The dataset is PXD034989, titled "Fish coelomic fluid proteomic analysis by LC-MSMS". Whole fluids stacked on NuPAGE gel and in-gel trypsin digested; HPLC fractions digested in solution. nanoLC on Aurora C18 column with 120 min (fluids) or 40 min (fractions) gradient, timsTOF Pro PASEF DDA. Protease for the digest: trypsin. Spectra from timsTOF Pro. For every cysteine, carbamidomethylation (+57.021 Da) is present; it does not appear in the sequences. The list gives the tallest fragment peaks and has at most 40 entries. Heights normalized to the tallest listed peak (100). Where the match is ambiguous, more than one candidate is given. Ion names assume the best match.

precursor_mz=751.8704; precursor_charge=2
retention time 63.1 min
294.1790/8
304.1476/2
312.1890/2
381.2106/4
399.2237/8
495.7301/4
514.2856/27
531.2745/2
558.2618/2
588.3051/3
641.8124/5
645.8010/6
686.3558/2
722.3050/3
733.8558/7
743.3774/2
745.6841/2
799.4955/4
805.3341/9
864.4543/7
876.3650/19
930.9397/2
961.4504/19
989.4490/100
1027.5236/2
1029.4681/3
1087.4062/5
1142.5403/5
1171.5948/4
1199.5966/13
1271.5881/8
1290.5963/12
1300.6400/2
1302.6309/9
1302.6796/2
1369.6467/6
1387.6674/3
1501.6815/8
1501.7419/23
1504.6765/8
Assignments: 304.1476 y3; 514.2856 y5; 805.3341 b6; 876.3650 b7; 989.4490 b8; 1199.5966 b10; 1300.6400 b11; 1387.6674 b12; 399.2237 y4-H2O; 641.8124 b11-H2O++; 1369.6467 b12-H2O; 961.4504 a8; 1171.5948 a10; 294.1790 int. PIT-H2O; 312.1890 int. PIT
Candidates:
#1 RICEMDAIPITSP (confidence 0.99)
Chemical formula: C63H107N17O21S2
Error: -0.4 ppm
Explained intensity: 63%
Protein match: C-type lectin domain containing 1 (LOC115176405, A0A673W9I2)
Residues: 228-240